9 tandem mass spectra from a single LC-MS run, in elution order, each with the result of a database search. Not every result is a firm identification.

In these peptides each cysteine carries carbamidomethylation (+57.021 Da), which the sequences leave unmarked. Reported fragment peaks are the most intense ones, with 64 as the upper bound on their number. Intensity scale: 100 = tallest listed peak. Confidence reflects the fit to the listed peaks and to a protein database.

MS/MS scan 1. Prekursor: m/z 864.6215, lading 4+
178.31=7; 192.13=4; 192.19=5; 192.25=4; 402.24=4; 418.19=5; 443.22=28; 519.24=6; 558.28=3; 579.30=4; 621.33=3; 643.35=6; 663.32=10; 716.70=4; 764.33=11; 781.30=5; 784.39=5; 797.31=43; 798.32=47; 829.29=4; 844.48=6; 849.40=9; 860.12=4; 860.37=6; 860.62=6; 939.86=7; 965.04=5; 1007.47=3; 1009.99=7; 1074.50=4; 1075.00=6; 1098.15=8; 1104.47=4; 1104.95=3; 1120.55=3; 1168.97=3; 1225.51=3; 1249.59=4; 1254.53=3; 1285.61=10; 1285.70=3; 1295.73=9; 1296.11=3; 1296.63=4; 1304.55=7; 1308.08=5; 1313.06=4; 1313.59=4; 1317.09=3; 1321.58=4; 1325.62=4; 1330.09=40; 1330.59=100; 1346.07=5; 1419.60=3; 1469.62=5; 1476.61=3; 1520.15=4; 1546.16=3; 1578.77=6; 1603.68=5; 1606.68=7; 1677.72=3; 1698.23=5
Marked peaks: none
Proposed peptide: not identified

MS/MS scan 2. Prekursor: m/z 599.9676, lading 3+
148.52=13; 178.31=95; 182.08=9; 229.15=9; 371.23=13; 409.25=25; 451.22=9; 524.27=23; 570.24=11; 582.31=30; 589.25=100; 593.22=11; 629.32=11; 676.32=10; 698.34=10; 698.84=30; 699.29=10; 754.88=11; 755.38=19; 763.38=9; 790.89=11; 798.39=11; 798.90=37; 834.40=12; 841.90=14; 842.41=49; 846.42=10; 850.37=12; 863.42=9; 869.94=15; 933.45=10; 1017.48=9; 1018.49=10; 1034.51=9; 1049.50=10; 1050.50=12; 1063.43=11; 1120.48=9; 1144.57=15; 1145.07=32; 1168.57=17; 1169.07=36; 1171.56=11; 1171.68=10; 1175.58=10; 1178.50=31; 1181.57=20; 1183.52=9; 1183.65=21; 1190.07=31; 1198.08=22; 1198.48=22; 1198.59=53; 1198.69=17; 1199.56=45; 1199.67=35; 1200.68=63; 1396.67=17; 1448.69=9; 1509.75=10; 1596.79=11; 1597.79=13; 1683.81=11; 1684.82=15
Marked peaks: c12(2+) = 698.84, c13(2+) = 755.38, c14(2+) = 798.90, z15(2+) = 841.90, c15(2+) = 842.41, c12 = 1396.67, z13 = 1448.69, c13 = 1509.75, c14 = 1596.79, c14 13C = 1597.79, c15 = 1683.81, c15 13C = 1684.82
Proposed peptide: VHPKTSIEDQDELSSL, very likely, 90%
Calculated mass: 1796.8792 Da
Intensity explained: 18%
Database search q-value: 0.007
Species: Homo sapiens
Residues whose order the peaks leave open: H2-P3, K4-E12

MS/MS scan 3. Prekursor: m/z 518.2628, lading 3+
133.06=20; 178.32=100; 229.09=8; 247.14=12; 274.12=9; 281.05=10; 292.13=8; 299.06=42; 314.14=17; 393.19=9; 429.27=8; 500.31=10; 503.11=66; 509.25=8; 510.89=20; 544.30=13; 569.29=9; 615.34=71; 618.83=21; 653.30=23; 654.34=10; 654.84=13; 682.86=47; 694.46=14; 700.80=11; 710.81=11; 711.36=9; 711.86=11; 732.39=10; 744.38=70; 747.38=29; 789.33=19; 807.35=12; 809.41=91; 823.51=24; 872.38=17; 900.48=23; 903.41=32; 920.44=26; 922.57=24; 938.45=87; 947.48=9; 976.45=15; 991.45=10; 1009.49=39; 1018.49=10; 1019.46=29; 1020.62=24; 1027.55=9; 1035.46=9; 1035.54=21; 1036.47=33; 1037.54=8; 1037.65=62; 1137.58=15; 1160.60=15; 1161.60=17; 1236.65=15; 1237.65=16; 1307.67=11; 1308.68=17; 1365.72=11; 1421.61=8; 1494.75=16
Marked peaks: none
Proposed peptide: no confident match

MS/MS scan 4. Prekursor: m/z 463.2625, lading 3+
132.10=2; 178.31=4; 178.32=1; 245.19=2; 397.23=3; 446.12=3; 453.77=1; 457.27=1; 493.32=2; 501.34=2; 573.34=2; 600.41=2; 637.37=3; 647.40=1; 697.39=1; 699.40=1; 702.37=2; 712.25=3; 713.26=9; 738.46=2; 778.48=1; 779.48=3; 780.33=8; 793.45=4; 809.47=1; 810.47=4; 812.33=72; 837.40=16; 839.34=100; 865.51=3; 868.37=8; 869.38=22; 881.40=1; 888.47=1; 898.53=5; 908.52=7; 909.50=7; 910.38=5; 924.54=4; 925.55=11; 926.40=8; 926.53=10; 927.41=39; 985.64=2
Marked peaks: none
Proposed peptide: no peptide assigned

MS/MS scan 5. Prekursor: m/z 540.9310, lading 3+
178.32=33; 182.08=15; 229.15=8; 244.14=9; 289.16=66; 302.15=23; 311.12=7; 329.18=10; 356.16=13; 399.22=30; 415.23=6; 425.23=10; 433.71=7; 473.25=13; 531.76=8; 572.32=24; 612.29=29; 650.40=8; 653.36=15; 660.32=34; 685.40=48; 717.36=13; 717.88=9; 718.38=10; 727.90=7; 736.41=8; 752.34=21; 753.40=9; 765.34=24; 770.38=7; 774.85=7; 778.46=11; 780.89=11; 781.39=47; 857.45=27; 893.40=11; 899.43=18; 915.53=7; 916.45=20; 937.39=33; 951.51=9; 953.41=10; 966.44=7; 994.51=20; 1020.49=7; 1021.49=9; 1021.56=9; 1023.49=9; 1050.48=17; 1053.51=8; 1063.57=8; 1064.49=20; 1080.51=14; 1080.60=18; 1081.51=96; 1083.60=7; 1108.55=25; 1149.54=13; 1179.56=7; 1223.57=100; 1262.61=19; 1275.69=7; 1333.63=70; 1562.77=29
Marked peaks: none
Proposed peptide: unidentified

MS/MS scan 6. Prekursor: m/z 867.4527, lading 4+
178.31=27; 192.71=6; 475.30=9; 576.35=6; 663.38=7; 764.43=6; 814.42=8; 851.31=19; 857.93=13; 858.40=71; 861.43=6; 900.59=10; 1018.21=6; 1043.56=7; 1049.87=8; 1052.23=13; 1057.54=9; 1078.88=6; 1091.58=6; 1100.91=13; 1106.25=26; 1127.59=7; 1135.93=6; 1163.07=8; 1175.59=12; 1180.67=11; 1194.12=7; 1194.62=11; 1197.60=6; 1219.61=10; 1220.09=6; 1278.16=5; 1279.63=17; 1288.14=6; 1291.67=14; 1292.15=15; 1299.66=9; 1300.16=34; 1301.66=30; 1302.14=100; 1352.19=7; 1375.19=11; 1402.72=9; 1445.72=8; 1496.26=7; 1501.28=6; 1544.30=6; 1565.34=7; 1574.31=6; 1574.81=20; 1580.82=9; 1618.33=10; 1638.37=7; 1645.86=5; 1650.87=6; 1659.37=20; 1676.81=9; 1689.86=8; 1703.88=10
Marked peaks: none
Proposed peptide: unassigned

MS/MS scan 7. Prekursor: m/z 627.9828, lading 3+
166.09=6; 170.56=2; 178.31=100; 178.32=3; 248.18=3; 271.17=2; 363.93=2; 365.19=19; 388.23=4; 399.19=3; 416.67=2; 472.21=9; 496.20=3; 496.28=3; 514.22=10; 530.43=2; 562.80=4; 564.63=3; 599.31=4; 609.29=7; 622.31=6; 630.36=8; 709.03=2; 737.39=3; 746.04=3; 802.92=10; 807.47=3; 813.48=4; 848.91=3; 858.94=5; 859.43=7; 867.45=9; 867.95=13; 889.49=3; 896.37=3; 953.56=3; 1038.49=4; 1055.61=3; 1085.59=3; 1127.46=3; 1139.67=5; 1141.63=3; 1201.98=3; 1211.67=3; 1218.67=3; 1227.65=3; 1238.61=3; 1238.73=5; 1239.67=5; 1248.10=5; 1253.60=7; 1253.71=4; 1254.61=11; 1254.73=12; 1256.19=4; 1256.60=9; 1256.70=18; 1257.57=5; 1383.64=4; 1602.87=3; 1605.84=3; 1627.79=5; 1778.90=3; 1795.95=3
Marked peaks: none
Proposed peptide: unassigned

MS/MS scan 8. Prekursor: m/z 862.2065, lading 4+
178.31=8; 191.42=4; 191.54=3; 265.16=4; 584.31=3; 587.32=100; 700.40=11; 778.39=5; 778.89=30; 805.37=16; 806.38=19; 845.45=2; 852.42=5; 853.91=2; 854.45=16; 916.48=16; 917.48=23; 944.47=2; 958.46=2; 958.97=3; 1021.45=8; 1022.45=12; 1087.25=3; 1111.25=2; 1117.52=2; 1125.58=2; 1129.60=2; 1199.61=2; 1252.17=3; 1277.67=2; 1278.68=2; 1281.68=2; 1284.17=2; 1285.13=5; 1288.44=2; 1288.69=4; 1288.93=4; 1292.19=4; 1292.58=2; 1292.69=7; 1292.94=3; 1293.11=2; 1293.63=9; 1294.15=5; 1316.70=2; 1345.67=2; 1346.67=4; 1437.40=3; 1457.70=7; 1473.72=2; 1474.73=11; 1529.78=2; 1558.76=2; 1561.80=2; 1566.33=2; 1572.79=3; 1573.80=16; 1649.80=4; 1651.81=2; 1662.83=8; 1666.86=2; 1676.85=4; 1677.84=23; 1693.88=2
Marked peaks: none
Proposed peptide: unassigned

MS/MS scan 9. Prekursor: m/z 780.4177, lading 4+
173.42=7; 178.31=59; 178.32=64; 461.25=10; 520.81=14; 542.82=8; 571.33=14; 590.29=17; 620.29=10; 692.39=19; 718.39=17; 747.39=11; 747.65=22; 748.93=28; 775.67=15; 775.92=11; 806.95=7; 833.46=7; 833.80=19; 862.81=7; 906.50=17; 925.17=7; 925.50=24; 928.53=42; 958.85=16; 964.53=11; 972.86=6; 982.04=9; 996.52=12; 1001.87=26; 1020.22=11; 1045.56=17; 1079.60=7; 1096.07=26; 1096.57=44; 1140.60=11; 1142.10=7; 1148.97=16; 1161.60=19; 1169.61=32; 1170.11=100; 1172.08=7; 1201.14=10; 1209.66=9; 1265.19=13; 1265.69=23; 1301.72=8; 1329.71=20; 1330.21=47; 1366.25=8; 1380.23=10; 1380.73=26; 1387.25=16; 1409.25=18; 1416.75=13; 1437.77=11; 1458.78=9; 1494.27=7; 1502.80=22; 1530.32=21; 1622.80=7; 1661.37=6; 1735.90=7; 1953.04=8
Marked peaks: none
Proposed peptide: no confident match

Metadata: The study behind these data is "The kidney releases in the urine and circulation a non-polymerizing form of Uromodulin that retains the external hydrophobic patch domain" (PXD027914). The biological source of the sample is Homo sapiens. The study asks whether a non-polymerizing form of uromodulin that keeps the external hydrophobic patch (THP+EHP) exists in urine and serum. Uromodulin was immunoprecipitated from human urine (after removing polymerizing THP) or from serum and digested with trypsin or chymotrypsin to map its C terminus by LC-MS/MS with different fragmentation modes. Experimental condition: method: Orbitrap Fusion Lumos, chymotrypsin digest, EThcD. The peptides come from proteins digested with chymotrypsin. The experiment used EThcD for fragmentation.